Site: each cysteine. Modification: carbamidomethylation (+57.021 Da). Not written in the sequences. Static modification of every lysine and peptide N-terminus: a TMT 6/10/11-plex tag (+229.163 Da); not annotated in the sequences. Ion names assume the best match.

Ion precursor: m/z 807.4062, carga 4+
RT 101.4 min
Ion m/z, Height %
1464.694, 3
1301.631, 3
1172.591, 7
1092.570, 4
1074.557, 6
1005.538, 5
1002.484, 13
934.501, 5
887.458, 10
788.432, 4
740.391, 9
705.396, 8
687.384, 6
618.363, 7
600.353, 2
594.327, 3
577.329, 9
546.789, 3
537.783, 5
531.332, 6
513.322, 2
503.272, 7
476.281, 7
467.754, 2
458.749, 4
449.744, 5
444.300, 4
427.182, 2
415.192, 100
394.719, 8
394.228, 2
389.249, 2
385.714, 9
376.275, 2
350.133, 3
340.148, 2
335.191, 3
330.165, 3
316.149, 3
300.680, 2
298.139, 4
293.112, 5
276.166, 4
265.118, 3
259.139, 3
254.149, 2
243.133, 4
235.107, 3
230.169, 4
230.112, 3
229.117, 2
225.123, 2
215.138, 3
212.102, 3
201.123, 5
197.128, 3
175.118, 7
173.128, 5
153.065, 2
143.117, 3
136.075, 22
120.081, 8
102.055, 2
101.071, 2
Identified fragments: y1 +R 175.118, y2 +T 276.166, y3 +I 389.249, y4 +S 476.281, y5 +T 577.329, y6 +Y 740.391, y7 +F 887.458, y8 +D 1002.484, y10 +GI 1172.591, y11 +E 1301.631, y12 +Y 1464.694, b2 +TL 444.300, b3 +S 531.332, b4 +S 618.363, b5 +S 705.396, b7 +TQ 934.501, b8 +A 1005.538, b9 +S 1092.570, y2-NH3 259.139, b3-H2O 513.322, b4-H2O 600.353, b5-H2O 687.384, b6-H2O 788.432, b9-H2O 1074.557, int(LS-CO) 173.128, int(IT-H2O) 197.128, int(LS) 201.123, int(TQ-H2O) 212.102, int(IT) 215.138, int(IE-H2O) 225.123, int(ID) 229.117, int(TQ) 230.112, int(IE) 243.133, int(YT) 265.118, int(YE) 293.112, int(IDS-H2O) 298.139, int(IDS) 316.149, int(SIE) 330.165, int(YEG) 350.133, Q immonium 101.071, E immonium 102.055, F immonium 120.081, Y immonium 136.075, whole tag 230.169
Putative IDs:
1. TLSSSTQASIEIDSLYEGIDFYTSITR (99%)
Chemical formula: C139[13C]4H225N32[15N]O51
Share of listed intensity explained: 57%
Bonds covered: 18 of 26
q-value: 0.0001
Organism: Mus musculus
Measured neutral mass: 3225.596 Da

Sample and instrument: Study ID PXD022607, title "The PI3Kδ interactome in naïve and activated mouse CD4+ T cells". Sampled organism(s): Mus musculus. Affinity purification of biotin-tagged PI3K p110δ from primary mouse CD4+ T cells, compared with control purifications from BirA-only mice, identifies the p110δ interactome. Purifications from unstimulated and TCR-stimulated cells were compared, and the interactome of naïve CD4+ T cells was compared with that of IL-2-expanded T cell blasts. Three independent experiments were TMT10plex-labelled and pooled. Recorded for this sample: material: CD4+ T cell blasts; extract: streptavidin affinity purification; mixed: p110δ-AviTag vs control pull-down, unstimulated vs TCR-stimulated. For digestion, trypsin was used. The peptide ions were fragmented by HCD; the mass spectrometer was Q Exactive Plus.